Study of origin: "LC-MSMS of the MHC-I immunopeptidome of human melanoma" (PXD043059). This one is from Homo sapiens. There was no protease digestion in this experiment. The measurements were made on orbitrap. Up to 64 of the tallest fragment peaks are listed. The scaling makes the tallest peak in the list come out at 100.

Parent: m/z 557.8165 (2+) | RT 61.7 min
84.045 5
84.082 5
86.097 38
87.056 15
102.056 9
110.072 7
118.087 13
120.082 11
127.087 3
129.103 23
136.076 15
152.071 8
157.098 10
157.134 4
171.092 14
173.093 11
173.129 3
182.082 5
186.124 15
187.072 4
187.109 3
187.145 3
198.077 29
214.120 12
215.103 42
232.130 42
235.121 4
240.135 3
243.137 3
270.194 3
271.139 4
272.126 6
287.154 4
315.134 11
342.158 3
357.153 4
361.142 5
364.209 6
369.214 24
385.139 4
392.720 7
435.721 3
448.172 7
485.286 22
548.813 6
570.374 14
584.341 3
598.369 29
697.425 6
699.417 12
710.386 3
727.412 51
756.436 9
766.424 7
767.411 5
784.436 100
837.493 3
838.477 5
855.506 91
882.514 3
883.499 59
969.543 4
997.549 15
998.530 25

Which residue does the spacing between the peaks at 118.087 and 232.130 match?
Here the gap is 114.043, a match for asparagine (N) with its residue mass of 114.043.

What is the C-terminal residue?
Residue: valine (V).

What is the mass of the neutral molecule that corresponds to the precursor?
Computed: 1113.618 Da. Method: (m/z − 1.00728) × 2.

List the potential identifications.
RLSQLEGVNV
ID confidence: confident

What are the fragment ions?
- 84.045: E-H2O immonium
- 86.097: L/I immonium
- 87.056: N immonium
- 102.056: E immonium
- 118.087: y1
- 129.103: int(GV-CO)
- 157.098: int(GV)
- 187.072: int(EG)
- 214.120: y2-H2O
- 215.103: y2-NH3
- 232.130: y2
- 243.137: int(LE)
- 270.194: b2
- 271.139: int(GVN)
- 364.209: b6++
- 392.720: b7++
- 485.286: b4
- 548.813: p-H2O++
- 570.374: a5
- 598.369: b5
- 699.417: a6
- 710.386: b6-NH3
- 727.412: b6
- 756.436: a7
- 766.424: b7-H2O
- 767.411: b7-NH3
- 784.436: b7
- 855.506: a8
- 883.499: b8
- 997.549: b9

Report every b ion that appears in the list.
b2, b4, b5, b6, b7, b8 and b9.

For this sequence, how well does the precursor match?
Since the calculated m/z is 557.8144, the error works out to +3.8 ppm.

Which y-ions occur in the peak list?
y1 and y2.

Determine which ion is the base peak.
It is b7 at m/z 784.436: the first 7 residues (RLSQLEG), charge 1+.